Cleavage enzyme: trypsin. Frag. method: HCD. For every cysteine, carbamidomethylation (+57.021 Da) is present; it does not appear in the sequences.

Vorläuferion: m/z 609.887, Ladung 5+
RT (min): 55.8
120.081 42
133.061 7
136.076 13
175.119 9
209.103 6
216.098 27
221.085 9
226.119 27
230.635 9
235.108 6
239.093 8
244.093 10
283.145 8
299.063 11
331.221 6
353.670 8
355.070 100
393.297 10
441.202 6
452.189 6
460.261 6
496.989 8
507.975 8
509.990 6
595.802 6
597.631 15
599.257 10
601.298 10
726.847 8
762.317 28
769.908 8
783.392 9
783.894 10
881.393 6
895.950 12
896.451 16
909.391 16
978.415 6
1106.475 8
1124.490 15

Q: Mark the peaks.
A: 120.081 = F immonium; 136.076 = Y immonium; 175.119 = y1; 209.103 = int(AH); 216.098 = a2; 226.119 = int(PQ); 230.635 = y3++; 235.108 = int(FS); 244.093 = b2; 331.221 = y2; 353.670 = y5++; 452.189 = b4; 460.261 = y3; 595.802 = y9++; 597.631 = y14+++; 599.257 = b5; 601.298 = int(PQIFD); 726.847 = y11++; 762.317 = b6; 783.392 = y12++; 783.894 = y12++ iso1; 881.393 = a7; 895.950 = y14++; 896.451 = y14++ iso1; 909.391 = b7; 978.415 = b8-H2O; 1106.475 = b9-H2O; 1124.490 = b9

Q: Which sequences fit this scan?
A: DQAHFYFSQMPQIFDKLQDMDERR
Confidence: high, 99%

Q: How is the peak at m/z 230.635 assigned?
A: Peak at m/z 230.635, assigned y3++: the last 3 residues (ERR), charge 2+.

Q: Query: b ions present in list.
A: b2, b4, b5, b6, b7 and b9.

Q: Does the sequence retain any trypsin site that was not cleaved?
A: After K16 and R23; 2 in total.